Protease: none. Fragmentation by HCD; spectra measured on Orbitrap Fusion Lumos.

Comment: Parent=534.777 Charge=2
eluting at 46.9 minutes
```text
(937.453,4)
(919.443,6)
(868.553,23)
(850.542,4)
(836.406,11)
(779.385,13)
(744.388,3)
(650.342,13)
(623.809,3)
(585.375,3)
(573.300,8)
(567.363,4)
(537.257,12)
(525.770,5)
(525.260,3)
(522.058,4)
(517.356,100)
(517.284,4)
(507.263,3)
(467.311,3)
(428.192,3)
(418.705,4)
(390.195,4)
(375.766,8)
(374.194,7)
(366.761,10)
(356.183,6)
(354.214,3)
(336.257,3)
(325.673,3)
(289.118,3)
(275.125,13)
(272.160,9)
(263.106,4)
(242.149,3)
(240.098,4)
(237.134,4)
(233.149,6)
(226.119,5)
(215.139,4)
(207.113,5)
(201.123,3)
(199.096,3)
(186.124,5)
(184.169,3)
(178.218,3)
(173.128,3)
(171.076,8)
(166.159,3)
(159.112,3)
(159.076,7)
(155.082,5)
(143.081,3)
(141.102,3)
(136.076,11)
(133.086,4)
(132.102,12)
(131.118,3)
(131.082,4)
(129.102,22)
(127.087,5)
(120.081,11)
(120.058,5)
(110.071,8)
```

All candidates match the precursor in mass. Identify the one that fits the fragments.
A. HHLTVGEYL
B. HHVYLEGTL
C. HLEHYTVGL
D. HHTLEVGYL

Answer B: HHVYLEGTL. Matches among the b and y ions: 3 for A, 12 for B, 2 for C and 3 for D.

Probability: 99%
Matched peaks:
| m/z | ion |
|---|---|
| 110.071 | immonium H |
| 132.102 | y1 |
| 136.076 | immonium Y |
| 215.139 | y2-H2O |
| 233.149 | y2 |
| 272.160 | y3-H2O |
| 275.125 | b2 |
| 325.673 | b5 2+ |
| 356.183 | b3-H2O |
| 374.194 | b3 |
| 390.195 | b6 2+ |
| 418.705 | b7 2+ |
| 525.770 | precursor-H2O 2+ |
| 537.257 | b4 |
| 650.342 | b5 |
| 779.385 | b6 |
| 836.406 | b7 |
| 919.443 | b8-H2O |
| 937.453 | b8 |